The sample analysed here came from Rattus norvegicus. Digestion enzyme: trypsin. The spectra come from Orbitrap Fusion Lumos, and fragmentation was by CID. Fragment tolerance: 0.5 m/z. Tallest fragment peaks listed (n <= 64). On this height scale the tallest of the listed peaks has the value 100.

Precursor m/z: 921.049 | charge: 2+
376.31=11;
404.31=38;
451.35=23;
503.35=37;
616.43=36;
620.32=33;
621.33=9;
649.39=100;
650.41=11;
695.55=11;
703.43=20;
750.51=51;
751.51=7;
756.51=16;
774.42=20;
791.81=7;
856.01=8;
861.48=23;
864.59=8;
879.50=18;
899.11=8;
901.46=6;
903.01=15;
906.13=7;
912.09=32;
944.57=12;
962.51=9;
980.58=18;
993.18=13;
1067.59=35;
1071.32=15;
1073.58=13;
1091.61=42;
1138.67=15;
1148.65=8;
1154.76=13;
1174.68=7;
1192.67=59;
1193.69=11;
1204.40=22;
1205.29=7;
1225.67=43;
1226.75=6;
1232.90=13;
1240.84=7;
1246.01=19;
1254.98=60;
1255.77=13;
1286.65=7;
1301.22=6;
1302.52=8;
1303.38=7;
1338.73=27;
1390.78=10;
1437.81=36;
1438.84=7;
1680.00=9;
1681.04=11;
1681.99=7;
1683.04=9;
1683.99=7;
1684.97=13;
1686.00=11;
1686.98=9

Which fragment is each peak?
y1 = 451.35, y3 = 649.39, y4 = 750.51, y5 = 879.50, y6 = 980.58, y7 = 1067.59, y8 = 1138.67, y9 = 1225.67, y10 = 1338.73, y11 = 1437.81, b1 = 404.31, b2 = 503.35, b3 = 616.43, b4 = 703.43, b5 = 774.42, b8 = 1091.61, b9 = 1192.67, b11 = 1390.78, b5-18 = 756.51, b7-18 = 944.57, b8-18 = 1073.58, b9-18 = 1174.68, a1 = 376.31, b6 or y5-18 = 861.48, b7 or y6-18 = 962.51, p-18^2 = 912.09, y3 M+1 = 650.41, y4 M+1 = 751.51, b9 M+1 = 1193.69, y9 M+1 = 1226.75, y11 M+1 = 1438.84

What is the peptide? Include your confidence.
[+304.2071]-VVISASTETPTK[+304.2071] (confidence 0.99)